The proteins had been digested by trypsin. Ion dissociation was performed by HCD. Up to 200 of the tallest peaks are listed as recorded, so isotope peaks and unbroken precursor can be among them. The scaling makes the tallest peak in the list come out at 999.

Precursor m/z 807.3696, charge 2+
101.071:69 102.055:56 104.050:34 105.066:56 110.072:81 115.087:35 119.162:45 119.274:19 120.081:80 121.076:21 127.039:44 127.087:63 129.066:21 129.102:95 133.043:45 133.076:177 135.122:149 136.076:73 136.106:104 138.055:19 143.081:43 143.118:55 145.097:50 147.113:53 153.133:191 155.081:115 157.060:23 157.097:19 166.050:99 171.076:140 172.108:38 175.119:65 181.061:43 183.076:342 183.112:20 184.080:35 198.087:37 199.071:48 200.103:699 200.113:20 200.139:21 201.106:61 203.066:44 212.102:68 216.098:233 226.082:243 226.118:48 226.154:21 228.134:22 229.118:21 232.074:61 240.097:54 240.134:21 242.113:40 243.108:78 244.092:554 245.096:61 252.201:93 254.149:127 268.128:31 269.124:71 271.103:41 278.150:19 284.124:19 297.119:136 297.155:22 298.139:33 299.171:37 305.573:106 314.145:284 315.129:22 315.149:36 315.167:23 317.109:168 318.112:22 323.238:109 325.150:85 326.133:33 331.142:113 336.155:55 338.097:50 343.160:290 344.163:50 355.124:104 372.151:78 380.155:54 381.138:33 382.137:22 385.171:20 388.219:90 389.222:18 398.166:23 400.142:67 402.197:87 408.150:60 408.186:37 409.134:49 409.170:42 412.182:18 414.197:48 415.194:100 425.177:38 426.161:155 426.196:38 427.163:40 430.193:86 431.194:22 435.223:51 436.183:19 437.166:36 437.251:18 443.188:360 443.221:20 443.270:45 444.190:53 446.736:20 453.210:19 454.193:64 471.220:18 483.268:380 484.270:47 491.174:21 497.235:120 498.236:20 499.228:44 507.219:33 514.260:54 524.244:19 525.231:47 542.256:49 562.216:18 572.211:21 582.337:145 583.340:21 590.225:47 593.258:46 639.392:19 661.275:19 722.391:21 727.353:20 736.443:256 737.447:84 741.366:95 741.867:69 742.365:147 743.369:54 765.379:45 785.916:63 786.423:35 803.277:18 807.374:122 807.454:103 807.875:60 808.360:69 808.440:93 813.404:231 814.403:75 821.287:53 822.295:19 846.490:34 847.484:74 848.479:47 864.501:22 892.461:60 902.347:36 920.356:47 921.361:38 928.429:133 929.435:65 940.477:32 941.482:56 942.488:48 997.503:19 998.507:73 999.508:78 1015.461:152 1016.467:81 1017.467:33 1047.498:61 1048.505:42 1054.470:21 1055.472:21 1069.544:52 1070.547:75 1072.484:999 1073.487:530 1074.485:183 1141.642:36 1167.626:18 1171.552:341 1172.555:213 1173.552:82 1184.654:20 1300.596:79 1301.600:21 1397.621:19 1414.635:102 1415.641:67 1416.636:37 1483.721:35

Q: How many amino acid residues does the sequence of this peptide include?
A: The peptide has 15 residues.

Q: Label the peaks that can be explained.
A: 153.13 is y1 +K[Label:13C(6)], 252.20 is y2 +V, 323.24 is y3 +A, 483.27 is y4 +C[Carbamidomethyl], 582.34 is y5 +V, 742.37 is y6 +C[Carbamidomethyl], 813.40 is y7 +A, 928.43 is y8 +D, 1015.46 is y9 +S, 1072.48 is y10 +G, 1171.55 is y11 +V, 1300.60 is y12 +E, 1414.64 is y13 +N, 200.10 is b2 +AQ, 314.15 is b3 +N, 443.19 is b4 +E, 542.26 is b5 +V, 135.12 is y1-H2O, 136.11 is y1-NH3, 499.23 is y9-H2O(2+), 1054.47 is y10-H2O, 1397.62 is y13-NH3, 183.08 is b2-NH3, 297.12 is b3-NH3, 425.18 is b4-H2O, 426.16 is b4-NH3, 524.24 is b5-H2O, 525.23 is b5-NH3, 172.11 is a2, 415.19 is a4, 514.26 is a5, 807.37 is precursor(2+), 129.10 is int(VG-CO), 157.10 is int(VG), 203.07 is int(SD), 216.10 is int(NE-CO), 226.08 is int(NE-H2O), 229.12 is int(EV), 232.07 is int(AC[Carbamidomethyl]), 243.11 is int(QN), 244.09 is int(NE), 325.15 is int(NEV-H2O), 331.14 is int(AC[Carbamidomethyl]V), 343.16 is int(NEV), 372.15 is int(QNE), 471.22 is int(QNEV), 491.17 is int(AC[Carbamidomethyl]VC[Carbamidomethyl]), 101.07 is immonium Q, 102.06 is immonium E, 133.04 is immonium C(cam), 184.08 is b2-NH3 M+1, 201.11 is b2 M+1, 245.10 is int(NE) M+1, 315.15 is b3 M+1, 344.16 is int(NEV) M+1, 427.16 is b4-NH3 M+1, 444.19 is b4 M+1, 484.27 is y4 M+1, 583.34 is y5 M+1, 743.37 is y6 M+1, 807.88 is precursor(2+) M+1, 814.40 is y7 M+1, 929.44 is y8 M+1, 1016.47 is y9 M+1, 1017.47 is y9 M+2, 1055.47 is y10-H2O M+1, 1073.49 is y10 M+1, 1074.49 is y10 M+2, 1172.56 is y11 M+1, 1173.55 is y11 M+2, 1301.60 is y12 M+1, 1415.64 is y13 M+1, 1416.64 is y13 M+2

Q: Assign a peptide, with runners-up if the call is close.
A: AQNEVGSDAC[Carbamidomethyl]VC[Carbamidomethyl]AVK[Label:13C(6)]
P(correct): 0.99

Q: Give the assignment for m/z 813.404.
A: The ion y7 gives the peak at m/z 813.404; it corresponds to the last 7 residues (ACVCAVK), charge 1+.

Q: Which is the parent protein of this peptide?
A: Titin (Ttn, A2ASS6), residues 6479 to 6493.

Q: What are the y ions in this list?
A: y1, y2, y3, y4, y5, y6, y7, y8, y9, y10, y11, y12 and y13.

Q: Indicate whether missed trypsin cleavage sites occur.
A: Zero missed sites.